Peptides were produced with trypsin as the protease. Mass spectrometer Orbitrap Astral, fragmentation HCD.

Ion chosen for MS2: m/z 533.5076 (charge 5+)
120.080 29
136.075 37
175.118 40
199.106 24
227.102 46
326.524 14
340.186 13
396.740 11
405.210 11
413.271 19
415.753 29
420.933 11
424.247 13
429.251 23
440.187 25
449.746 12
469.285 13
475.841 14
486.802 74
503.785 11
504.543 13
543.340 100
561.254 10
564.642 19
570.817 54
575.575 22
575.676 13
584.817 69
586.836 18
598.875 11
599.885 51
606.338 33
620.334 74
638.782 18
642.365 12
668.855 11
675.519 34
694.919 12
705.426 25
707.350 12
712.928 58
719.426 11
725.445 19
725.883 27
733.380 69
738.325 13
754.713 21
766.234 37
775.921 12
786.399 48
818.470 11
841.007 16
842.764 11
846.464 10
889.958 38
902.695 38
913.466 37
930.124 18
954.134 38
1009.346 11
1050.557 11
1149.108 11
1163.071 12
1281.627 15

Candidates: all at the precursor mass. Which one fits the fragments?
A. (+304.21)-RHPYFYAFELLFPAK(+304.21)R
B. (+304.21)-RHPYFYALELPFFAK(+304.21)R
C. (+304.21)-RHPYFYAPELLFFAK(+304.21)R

(+304.21)-RHPYFYAPELLFFAK(+304.21)R, option C.

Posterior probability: 99%
Fragment annotation:
* 120.080 = imm. F
* 136.075 = imm. Y
* 175.118 = y1
* 340.186 = internal PEL
* 413.271 = y4++
* 486.802 = y5++
* 543.340 = y6++
* 564.642 = b11+++
* 584.817 = b6++
* 599.885 = y7++
* 620.334 = b7++
* 668.855 = b8++
* 712.928 = y9++
* 733.380 = b9++
* 846.464 = b11++